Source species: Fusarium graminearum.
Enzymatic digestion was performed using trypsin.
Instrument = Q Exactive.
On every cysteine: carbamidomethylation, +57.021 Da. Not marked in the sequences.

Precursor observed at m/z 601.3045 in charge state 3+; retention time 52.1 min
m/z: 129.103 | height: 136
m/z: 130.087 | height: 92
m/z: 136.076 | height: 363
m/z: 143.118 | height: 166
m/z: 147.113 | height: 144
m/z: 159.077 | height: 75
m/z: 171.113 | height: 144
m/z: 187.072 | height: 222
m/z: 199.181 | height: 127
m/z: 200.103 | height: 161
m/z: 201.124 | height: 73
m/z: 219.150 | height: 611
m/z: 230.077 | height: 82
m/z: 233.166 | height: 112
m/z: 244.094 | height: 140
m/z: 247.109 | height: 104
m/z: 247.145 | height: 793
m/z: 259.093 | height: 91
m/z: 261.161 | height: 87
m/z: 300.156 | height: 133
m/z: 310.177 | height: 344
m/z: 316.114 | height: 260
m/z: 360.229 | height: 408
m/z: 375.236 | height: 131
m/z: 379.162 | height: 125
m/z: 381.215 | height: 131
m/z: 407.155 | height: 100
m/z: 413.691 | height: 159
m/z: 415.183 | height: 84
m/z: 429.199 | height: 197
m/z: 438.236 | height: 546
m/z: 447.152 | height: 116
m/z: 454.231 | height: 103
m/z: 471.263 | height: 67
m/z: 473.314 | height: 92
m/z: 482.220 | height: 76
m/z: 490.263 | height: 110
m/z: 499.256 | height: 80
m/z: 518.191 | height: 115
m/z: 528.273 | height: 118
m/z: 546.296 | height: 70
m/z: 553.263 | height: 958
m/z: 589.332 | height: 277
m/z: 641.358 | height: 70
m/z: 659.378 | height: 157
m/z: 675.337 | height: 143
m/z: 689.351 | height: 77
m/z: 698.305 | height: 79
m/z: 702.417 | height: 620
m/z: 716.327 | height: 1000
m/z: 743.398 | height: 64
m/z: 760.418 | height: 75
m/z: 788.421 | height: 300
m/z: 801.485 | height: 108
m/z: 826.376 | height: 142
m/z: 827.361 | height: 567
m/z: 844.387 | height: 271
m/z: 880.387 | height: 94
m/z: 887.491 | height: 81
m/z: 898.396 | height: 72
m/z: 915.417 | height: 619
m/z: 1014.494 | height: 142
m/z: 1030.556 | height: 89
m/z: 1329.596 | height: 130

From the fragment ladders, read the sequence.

Charge 3+ and m/z 601.3045 put the neutral mass of the precursor at 1800.892 Da.

Stepping through the y ions from the C-terminus, beginning from water plus a proton (19.018):
y1 147.113: +128.095 = K
y2 310.177: +163.064 = Y
y3 381.215: +71.038 = A
y4 438.236: +57.021 = G
y5 553.263: +115.027 = tentatively D
y6 716.327: +163.064 = Y
y7 844.387: +128.060 = Q
y8 915.417: +71.030 = A
y9 1014.494: +99.077 = V
y? 1329.596: +315.102 = a gap that may be E + W (this step gives no order)
The last y ion falls 472.30 short of MH+, which corresponds to an open gap

b series, N-terminal residue first, counted from a proton (1.007):
b2 247.145: +246.138 = a gap that may be F + V (this step gives no order)
b3 360.229: +113.084 = L/I
b4 473.314: +113.085 = L/I
b? 659.378: +186.064 = a gap that may be W, or A + D, or E + G (this step gives no order)
b? 788.421: +129.043 = E
b? 887.491: +99.070 = V

These singly charged ions give only part of the sequence: {246.138}LL{186.064}EVAQY{115.027}GAYK. L stands for leucine or isoleucine, which have the same mass.

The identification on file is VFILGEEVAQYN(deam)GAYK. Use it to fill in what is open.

246.138 = VF (calculated 246.137)
186.064 = GE (calculated 186.064)
115.027 = N(deam) (calculated 115.027)
Whole peptide: calculated 1800.893 Da, measured 1800.892.

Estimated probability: 0.99
Fragment annotation: y1-H2O+ at 129.103 | y1-NH3+ at 130.087 | Imm-Y at 136.076 | LG-CO internal at 143.118 | y1+ at 147.113 | GE-CO internal at 159.077 | LG internal at 171.113 | GE internal at 187.072 | AQ internal at 200.103 | a2+ at 219.150 | FI-CO internal at 233.166 | N(deam)GA internal at 244.094 | b2+ at 247.145 | EE internal at 259.093 | FI internal at 261.161 | LGE internal at 300.156 | y2+ at 310.177 | GEE internal at 316.114 | b3+ at 360.229 | y3+ at 381.215 | QYN(deam) internal at 407.155 | GEEV internal at 415.183 | LGEE internal at 429.199 | y4+ at 438.236 | b4+ at 473.314 | y5+ at 553.263 | b6+ at 659.378 | y6+ at 716.327 | b7+ at 788.421 | y7-NH3+ at 827.361 | y7+ at 844.387 | b8+ at 887.491 | y8-NH3+ at 898.396 | y8+ at 915.417 | y9+ at 1014.494 | y12+ at 1329.596